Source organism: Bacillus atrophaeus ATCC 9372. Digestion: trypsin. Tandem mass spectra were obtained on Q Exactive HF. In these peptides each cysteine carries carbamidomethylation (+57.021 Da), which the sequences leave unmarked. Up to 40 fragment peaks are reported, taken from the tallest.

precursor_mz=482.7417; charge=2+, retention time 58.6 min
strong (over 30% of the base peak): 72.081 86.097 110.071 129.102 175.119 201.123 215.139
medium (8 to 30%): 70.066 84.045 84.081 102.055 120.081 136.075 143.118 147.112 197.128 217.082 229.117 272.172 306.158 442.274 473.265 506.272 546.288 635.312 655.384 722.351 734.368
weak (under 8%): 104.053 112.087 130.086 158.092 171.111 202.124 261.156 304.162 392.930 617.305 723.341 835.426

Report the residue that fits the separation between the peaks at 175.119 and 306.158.
Delta = 131.039; match: methionine (M) (residue mass 131.040).

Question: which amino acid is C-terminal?
R = arginine.

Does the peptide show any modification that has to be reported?
Negative.

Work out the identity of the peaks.
84.045: imm(E-H2O); 86.097: imm(L/I); 102.055: a1; 104.053: imm(M); 112.087: imm(R-NH3); 158.092: y1-NH3; 175.119: y1; 215.139: a2; 306.158: y2; 506.272: y4; 617.305: y5-H2O; 635.312: y5; 722.351: y6; 835.426: y7

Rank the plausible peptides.
ELSESLMR, 0.99

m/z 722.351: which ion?
Peak m/z 722.351 -> y6: the last 6 residues (SESLMR), charge 1+.

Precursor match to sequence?
The m/z calculates to 482.7420, so the error is -0.7 ppm.

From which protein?
Site-specific DNA-binding protein (BATR1942_18560, A0ABN3ZFH8), residues 95 to 102.

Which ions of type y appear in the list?
y1, y2, y4, y5, y6 and y7.